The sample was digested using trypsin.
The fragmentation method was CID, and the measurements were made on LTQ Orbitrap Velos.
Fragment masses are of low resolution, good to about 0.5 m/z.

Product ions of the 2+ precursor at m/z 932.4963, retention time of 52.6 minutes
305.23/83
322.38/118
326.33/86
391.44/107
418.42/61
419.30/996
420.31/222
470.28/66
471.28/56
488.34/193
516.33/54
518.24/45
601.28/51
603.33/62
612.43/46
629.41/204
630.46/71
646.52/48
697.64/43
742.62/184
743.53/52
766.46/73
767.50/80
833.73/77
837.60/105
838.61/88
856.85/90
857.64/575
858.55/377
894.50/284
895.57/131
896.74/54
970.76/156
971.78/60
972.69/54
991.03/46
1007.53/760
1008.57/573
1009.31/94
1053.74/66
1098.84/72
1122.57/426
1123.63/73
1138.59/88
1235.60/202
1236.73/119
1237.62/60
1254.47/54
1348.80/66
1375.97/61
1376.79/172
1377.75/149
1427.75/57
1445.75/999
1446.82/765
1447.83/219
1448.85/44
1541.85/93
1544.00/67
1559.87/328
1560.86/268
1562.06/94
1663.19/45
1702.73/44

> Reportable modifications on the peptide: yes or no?
Reportable modification: yes; an iTRAQ 8-plex tag on the N-terminus.

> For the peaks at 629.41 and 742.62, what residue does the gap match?
With a residue mass of 113.08, leucine or isoleucine (L/I) matches the gap of 113.21.

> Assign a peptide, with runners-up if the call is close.
(itraq8)-NPLLDLGAYDQQGR
Conf.: 99%

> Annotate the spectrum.
m/z 603.33: y5
m/z 766.46: y6
m/z 837.60: y7
m/z 894.50: y8
m/z 1007.53: y9
m/z 1122.57: y10
m/z 1235.60: y11
m/z 1445.75: y13
m/z 419.30: b1
m/z 516.33: b2
m/z 629.41: b3
m/z 742.62: b4
m/z 857.64: b5
m/z 970.76: b6
m/z 1098.84: b8
m/z 1376.79: b10
m/z 470.28: y4-H2O
m/z 1427.75: y13-H2O
m/z 612.43: b3-NH3
m/z 391.44: a1
m/z 488.34: y4 or a2
m/z 420.31: b1 iso1
m/z 630.46: b3 iso1
m/z 743.53: b4 iso1
m/z 858.55: b5 iso1
m/z 895.57: y8 iso1
m/z 971.78: b6 iso1
m/z 1008.57: y9 iso1
m/z 1123.63: y10 iso1
m/z 1236.73: y11 iso1
m/z 1377.75: b10 iso1
m/z 1446.82: y13 iso1

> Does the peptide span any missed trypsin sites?
Missed sites: 0.

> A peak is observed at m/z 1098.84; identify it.
m/z 1098.84 is assigned as b8, that is, the first 8 residues (NPLLDLGA), charge 1+.

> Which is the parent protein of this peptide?
Nuclear pore membrane glycoprotein 210 (Nup210, P11654, Rattus norvegicus), residues 784 to 797.